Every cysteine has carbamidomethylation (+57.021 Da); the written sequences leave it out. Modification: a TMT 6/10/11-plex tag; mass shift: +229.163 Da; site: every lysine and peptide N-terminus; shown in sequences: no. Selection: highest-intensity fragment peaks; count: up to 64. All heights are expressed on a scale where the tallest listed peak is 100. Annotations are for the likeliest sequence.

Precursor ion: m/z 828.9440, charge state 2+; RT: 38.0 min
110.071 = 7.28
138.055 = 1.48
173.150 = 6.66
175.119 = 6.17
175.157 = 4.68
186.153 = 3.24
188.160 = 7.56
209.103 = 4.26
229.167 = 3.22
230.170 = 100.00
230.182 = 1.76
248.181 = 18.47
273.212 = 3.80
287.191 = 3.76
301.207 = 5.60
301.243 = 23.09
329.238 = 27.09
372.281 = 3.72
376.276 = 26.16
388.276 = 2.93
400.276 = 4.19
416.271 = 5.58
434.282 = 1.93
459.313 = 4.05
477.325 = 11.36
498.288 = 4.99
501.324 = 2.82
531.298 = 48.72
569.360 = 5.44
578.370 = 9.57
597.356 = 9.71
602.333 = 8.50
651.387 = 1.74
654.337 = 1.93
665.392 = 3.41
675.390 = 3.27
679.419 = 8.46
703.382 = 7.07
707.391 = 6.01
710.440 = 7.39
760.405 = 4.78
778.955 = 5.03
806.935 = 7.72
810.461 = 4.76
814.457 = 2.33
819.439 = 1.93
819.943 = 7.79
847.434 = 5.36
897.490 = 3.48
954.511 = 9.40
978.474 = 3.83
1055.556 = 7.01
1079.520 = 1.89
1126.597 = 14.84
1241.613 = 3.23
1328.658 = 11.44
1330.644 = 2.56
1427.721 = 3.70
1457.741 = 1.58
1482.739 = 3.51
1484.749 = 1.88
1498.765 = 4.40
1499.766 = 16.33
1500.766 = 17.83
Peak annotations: y1 +K = 376.28, y2 +T = 477.33, y3 +T = 578.37, y4 +T = 679.42, y5 +M = 810.46, y6 +S = 897.49, y7 +G = 954.51, y8 +T = 1055.56, y9 +A = 1126.60, y10 +D = 1241.61, y11 +S = 1328.66, b1 +V = 329.24, b2 +S = 416.27, b3 +D = 531.30, b4 +A = 602.33, b5 +T = 703.38, b6 +G = 760.41, b7 +S = 847.43, b8 +M = 978.47, b9 +T = 1079.52, y2-H2O = 459.31, a1 = 301.24, a2 = 388.28, a5 = 675.39, a7 = 819.44, precursor-H2O²⁺ = 819.94, whole tag = 230.17
ID: VSDATGSMTTTK (confidence 99%)
Mods: only the fixed ones
Formula: C63[13C]8H123N15[15N]2O25S
Calculated monoisotopic mass: 1655.8806 Da
Mass error: -4.3 ppm
Explained intensity: 65%
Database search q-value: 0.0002
From protein: Macrophage-capping protein (CAPG, A0A669BKC4)
Protein positions: 266-277
Precursor neutral mass: 1655.873 Da
Order taken from the database: none

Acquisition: Biological source: Oreochromis niloticus niloticus. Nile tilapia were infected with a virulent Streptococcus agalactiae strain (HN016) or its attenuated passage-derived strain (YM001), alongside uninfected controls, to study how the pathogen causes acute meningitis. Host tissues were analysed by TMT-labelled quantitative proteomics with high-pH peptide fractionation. Recorded for this sample: fraction: 10. Protease used: trypsin. The mass spectrometer used was Q Exactive, with HCD as the fragmentation method.